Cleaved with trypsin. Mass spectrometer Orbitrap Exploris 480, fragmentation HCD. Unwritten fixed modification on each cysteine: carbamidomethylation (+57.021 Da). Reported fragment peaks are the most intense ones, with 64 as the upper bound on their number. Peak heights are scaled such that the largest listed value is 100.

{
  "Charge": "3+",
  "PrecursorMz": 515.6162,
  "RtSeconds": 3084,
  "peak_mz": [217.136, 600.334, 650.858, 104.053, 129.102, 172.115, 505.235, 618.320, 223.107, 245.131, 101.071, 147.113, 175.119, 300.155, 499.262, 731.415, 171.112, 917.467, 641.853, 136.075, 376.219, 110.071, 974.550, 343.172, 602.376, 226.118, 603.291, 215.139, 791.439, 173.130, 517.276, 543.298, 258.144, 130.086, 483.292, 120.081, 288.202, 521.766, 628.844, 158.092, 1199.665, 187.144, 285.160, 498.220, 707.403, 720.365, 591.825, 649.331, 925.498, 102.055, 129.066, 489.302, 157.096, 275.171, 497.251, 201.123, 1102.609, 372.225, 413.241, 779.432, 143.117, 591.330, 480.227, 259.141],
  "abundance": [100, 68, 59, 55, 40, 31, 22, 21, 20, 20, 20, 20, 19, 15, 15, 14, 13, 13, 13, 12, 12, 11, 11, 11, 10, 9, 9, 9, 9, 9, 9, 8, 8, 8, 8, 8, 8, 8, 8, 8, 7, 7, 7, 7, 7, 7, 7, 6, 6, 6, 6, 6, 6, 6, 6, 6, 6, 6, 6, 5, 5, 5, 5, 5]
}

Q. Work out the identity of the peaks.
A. y1 (147.11); y2 (275.17); y3 (376.22); y4 (489.30); y8 (974.55); y9 (1102.61); y10 (1199.67); y10++ (600.33); y11++ (650.86); y12++ (707.40); b2 (245.13); y1-H2O (129.10); y1-NH3 (130.09); y2-NH3 (258.14); y9-NH3++ (543.30); y10-H2O++ (591.33); y10-NH3++ (591.83); y11-H2O++ (641.85); a2 (217.14); int. IT-CO (187.14); int. IT (215.14); int. PQ (226.12); immonium Q (101.07); immonium E (102.06); immonium M (104.05)

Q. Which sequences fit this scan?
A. MITPQDKELLTQK (secure)

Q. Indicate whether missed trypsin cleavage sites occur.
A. Missed sites: 1, after K7.

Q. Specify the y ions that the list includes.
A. y1, y2, y3, y4, y8, y9, y10, y11 and y12.